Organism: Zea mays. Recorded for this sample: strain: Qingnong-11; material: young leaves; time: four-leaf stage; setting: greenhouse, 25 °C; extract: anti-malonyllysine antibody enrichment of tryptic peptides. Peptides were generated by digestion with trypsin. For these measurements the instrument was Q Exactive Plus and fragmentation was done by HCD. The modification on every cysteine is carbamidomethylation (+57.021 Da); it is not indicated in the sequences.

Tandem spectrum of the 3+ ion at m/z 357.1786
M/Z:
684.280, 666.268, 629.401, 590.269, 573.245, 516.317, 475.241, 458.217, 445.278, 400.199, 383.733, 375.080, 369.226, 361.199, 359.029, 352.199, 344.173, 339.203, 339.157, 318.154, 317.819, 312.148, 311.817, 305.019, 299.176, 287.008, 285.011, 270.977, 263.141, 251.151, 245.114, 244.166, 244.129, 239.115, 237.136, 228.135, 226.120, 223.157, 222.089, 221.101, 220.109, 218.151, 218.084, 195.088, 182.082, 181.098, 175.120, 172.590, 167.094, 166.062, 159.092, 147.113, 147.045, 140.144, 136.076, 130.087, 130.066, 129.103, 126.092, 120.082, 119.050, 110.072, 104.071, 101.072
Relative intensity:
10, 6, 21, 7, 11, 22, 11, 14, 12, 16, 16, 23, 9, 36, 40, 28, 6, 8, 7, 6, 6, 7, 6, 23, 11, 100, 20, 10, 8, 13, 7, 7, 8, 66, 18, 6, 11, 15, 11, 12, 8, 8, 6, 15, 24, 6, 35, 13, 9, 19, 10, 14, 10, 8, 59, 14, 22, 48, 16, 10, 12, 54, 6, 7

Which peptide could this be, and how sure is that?
THIQDNWR
Certainty: confident

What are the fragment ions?
b2 239.115
Imm-H 110.072
y2 361.199
y1 175.120
b3 352.199
y3-NH3 458.217
y2-NH3(2+) 172.590
b2-H2O 221.101
y3 475.241
y4-NH3 573.245
Imm-W 159.092
y4 590.269
Imm-Q 101.072
y2-NH3 344.173